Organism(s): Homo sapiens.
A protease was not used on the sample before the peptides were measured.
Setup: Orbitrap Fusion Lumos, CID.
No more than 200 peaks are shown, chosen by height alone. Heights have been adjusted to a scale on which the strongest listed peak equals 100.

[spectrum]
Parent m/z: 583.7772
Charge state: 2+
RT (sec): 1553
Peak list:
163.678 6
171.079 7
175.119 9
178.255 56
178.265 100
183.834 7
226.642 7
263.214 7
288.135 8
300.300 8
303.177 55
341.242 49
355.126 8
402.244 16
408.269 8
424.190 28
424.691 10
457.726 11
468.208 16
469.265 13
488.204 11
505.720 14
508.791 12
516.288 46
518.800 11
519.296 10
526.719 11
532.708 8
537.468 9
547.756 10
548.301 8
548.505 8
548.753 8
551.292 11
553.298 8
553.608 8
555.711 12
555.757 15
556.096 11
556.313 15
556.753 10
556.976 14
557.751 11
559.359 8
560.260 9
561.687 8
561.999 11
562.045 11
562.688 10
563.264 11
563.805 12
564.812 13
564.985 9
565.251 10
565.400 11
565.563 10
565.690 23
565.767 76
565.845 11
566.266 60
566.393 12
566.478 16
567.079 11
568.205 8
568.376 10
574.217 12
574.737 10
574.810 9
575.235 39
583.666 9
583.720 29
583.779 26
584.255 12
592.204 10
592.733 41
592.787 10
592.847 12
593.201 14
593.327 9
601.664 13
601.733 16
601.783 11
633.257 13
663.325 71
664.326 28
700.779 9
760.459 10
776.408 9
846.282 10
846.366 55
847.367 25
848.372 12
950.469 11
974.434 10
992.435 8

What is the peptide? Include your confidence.
ESSSLM(+15.99)NVQR
Probability: 99%
Other contenders: none

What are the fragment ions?
175.119 is y1 +R; 303.177 is y2 +Q; 402.244 is y3 +V; 516.288 is y4 +N; 663.325 is y5 +M(+15.99); 776.408 is y6 +L; 950.469 is y8 +SS; 992.435 is b9; 633.257 is b6-H2O; 846.366 is b8-H2O; 974.434 is b9-H2O; 583.779 is p++; 664.326 is y5 13C; 847.367 is b8-H2O 13C; 848.372 is b8-H2O 13C2

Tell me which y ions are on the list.
y1, y2, y3, y4, y5, y6 and y8.

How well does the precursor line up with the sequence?
Expected m/z 583.7771; deviation +0.1 ppm.

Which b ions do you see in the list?
b9.